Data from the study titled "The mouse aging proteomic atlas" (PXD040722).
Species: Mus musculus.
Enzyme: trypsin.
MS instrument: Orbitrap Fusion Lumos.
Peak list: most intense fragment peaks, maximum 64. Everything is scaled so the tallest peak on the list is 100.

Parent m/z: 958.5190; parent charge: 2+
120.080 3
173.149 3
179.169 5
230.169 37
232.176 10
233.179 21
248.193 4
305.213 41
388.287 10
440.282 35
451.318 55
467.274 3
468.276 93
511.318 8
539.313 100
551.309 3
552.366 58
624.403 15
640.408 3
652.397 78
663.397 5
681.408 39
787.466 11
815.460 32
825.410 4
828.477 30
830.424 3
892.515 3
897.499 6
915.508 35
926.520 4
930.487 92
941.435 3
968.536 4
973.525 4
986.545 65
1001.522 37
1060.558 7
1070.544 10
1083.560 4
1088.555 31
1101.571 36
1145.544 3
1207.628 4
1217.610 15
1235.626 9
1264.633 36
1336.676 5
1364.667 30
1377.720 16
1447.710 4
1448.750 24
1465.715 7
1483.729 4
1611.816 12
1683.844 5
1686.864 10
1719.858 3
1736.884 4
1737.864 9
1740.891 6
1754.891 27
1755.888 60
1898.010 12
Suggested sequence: [+304.2071]-YALYDASFETK[+304.2071] (99%)
PTMs: a TMTpro tag on the N-terminus and a TMTpro tag on K11
Chemical formula: C77[13C]14H136N14[15N]4O26
Theoretical neutral mass: 1915.0224 Da
Error: +0.5 ppm
Explained intensity: 80%
Bond coverage: 10 of 10
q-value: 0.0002
Taxon: Mus musculus
Fragment assignments: 451.318 y(1) | 552.366 y(2) | 681.408 y(3) | 828.477 y(4) | 915.508 y(5) | 986.545 y(6) | 1101.571 y(7) | 1264.633 y(8) | 1377.720 y(9) | 1448.750 y(10) | 468.276 b(1) | 539.313 b(2) | 652.397 b(3) | 815.460 b(4) | 930.487 b(5) | 1001.522 b(6) | 1088.555 b(7) | 1235.626 b(8) | 1364.667 b(9) | 1465.715 b(10) | 663.397 y(3)-18 | 897.499 y(5)-18 | 968.536 y(6)-18 | 1083.560 y(7)-18 | 1070.544 b(7)-18 | 1217.610 b(8)-18 | 1447.710 b(10)-18 | 440.282 a(1) | 511.318 a(2) | 624.403 a(3) | 787.466 a(4) | 973.525 a(6) | 1060.558 a(7) | 1207.628 a(8) | 1336.676 a(9) | 120.080 immonium F | 305.213 tag ion